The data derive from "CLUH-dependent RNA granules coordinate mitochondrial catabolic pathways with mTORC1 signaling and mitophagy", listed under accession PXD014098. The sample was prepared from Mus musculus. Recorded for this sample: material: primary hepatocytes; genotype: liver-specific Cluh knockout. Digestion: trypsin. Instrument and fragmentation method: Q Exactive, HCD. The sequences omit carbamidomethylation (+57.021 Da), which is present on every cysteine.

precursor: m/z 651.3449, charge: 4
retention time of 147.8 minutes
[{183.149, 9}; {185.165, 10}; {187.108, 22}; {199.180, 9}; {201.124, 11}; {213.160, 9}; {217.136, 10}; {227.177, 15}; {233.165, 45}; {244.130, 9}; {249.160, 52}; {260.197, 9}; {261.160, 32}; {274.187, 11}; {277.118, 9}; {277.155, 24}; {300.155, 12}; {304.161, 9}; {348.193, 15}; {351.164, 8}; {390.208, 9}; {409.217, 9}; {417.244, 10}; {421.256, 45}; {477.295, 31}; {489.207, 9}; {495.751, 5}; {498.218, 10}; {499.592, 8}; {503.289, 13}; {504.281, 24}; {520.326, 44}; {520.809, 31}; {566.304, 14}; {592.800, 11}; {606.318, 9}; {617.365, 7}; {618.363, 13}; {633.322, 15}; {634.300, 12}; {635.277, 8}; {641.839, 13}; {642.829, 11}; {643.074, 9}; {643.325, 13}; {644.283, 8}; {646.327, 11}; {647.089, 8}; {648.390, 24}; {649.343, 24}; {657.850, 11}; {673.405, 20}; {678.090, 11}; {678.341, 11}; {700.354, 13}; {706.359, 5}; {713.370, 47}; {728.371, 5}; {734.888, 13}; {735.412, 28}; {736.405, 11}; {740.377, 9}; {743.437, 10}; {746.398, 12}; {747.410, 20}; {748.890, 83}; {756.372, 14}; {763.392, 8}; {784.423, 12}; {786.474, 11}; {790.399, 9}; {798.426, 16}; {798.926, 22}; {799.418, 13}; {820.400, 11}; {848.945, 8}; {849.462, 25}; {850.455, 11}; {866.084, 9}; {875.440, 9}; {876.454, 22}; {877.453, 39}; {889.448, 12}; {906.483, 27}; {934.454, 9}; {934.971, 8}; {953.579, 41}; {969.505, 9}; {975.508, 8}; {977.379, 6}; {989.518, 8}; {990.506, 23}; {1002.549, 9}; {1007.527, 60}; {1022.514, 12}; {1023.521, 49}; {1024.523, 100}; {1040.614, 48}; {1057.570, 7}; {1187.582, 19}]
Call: DVDKGELAAREIQAVTGNSQVFVR
Reliability: firm
Other contenders: nothing close
Formula: C111H184N34O38
Bond coverage: 13 of 23
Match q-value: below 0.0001
Protein's organism: Mus musculus
Neutral mass: 2601.350 Da
Ion assignments: y2 274.187, y3 421.256, y4 520.326, y5 648.390, y6 735.412, y7 849.462, y8 906.483, y9 1007.527, b6 644.283, b11++ 592.800, b12++ 649.343, b13++ 713.370, b14++ 748.890, b14+++ 499.592, b15++ 798.426, b16++ 848.945, b16+++ 566.304, b17++ 877.453, y4-NH3 503.289, y8-NH3 889.448, y9-H2O 989.518, y9-NH3 990.506, y9-NH3++ 495.751, b5-NH3 498.218, b14-NH3++ 740.377, a2 187.108, p-NH3++++ 647.089, internal GEL 300.155, b15++ iso1 798.926
Another precursor seems to contribute: LYFEELSLER (2+, m/z 649.84): b2 277.155, y2 304.161, y3 417.244, y4 504.281, y5 617.365, y8 1022.514